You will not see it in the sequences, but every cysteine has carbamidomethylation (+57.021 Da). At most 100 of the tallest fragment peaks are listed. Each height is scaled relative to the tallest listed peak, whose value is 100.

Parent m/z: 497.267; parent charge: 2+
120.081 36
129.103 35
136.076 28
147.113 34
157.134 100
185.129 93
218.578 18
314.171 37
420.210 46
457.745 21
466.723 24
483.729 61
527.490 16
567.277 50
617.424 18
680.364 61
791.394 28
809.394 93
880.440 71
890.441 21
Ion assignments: 147.113 y1 +K, 420.210 y4 +GSE, 567.277 y5 +F, 680.364 y6 +L, 880.440 y8 +AE, 185.129 b2 +LA, 314.171 b3 +E, 129.103 y1-H2O, 791.394 y7-H2O, 157.134 a2, 120.081 imm F
Best hit: LAELFGSEK (99%)
Intensity explained: 66%
Bond coverage: 6 of 8
Residues whose order the peaks leave open: G6-E8

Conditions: Sample conditions: organism: Mycobacterium smegmatis; material: cell lysate immunoprecipitate; treatment: anti-FLAG pull-down; time: 12 h growth. Enzyme used for proteolysis: trypsin. Spectra were acquired by HCD fragmentation; the instrument was orbitrap.